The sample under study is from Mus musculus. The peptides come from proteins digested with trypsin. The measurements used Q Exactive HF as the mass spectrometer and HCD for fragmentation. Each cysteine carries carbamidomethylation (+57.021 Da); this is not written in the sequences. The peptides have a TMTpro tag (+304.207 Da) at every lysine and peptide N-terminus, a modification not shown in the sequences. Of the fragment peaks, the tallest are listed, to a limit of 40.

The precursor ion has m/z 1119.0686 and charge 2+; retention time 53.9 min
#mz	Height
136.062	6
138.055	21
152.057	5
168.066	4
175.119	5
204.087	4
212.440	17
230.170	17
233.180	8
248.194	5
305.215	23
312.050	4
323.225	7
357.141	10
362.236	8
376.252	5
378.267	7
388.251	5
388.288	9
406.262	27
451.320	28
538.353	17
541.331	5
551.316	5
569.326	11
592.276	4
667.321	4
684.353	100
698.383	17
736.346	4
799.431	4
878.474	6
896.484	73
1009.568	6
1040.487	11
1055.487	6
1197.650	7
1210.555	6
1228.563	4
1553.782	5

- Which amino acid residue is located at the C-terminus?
  The residue is lysine (K).

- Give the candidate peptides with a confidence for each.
  #1 TYDPSGDSTLPTCSK: 99%

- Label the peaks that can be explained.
  451.32 → y1
538.35 → y2
698.38 → y3
799.43 → y4
896.48 → y5
1009.57 → y6
1197.65 → y8
1553.78 → y12
406.26 → b1
569.33 → b2
684.35 → b3
1040.49 → b7
1228.56 → b9
878.47 → y5-H2O
551.32 → b2-H2O
1210.56 → b9-H2O
378.27 → a1
541.33 → a2
357.14 → int(DPSG)
305.22 → cleaved tag

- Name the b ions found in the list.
  b1, b2, b3, b7 and b9.

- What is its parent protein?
  Nucleolar protein 58 (Nop58, Q6DFW4), residues 427 to 441.

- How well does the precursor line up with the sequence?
  Expected m/z 1119.0662; deviation +2.1 ppm.

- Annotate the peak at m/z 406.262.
  For m/z 406.262, the assignment is b1: the first residue (T), charge 1+.